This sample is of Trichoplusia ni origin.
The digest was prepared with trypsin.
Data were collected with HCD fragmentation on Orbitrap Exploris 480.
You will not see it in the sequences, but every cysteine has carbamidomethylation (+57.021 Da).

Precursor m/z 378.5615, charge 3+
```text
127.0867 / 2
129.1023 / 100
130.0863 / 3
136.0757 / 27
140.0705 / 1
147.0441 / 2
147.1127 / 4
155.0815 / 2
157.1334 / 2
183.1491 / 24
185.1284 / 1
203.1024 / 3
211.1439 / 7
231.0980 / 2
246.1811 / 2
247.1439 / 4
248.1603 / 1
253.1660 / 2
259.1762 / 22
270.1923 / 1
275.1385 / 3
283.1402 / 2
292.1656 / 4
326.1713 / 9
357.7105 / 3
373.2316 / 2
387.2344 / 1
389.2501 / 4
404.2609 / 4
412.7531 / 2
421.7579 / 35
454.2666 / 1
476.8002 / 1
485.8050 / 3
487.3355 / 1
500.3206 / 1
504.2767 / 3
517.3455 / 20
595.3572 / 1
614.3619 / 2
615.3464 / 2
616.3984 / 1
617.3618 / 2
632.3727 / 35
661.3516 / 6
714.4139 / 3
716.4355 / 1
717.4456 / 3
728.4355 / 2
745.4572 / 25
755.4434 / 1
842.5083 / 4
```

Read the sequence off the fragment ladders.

The precursor ion at m/z 378.5615 carries charge 3+, so its neutral mass is 1132.663 Da.

y ladder, read from the C-terminal end, beginning with water plus a proton (19.018):
y1 147.1127: +128.0949 = K
y2 248.1603: +101.0476 = T
y3 404.2609: +156.1006 = R
y4 517.3455: +113.0846 = L/I
y5 632.3727: +115.0272 = D
y6 745.4572: +113.0845 = L/I
y7 842.5083: +97.0511 = P
Delta mass, final y ion to intact peptide (MH+): 291.16 = possibly K + Y

Putting the steps together: {291.16}PLDLRTK. This is not a full sequence. L = Leu or Ile.

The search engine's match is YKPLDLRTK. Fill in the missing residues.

291.16: YK, 291.158 by calculation
Total: 1132.660 Da calculated, 1132.663 Da from the precursor.

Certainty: 0.99
What each peak is:
129.1023: y1-H2O
130.0863: y1-NH3
136.0757: Y immonium
147.1127: y1
183.1491: PL-CO internal
211.1439: PL internal
248.1603: y2
259.1762: y4^2+
270.1923: LR internal
275.1385: b2-NH3
292.1656: b2
326.1713: PLD internal
373.2316: y6^2+
387.2344: y3-NH3
404.2609: y3
412.7531: y7-H2O^2+
421.7579: y7^2+
454.2666: KPLD internal
476.8002: y8-H2O^2+
485.8050: y8^2+
500.3206: y4-NH3
517.3455: y4
595.3572: PLDLR internal
614.3619: y5-H2O
615.3464: y5-NH3
632.3727: y5
728.4355: y6-NH3
745.4572: y6
842.5083: y7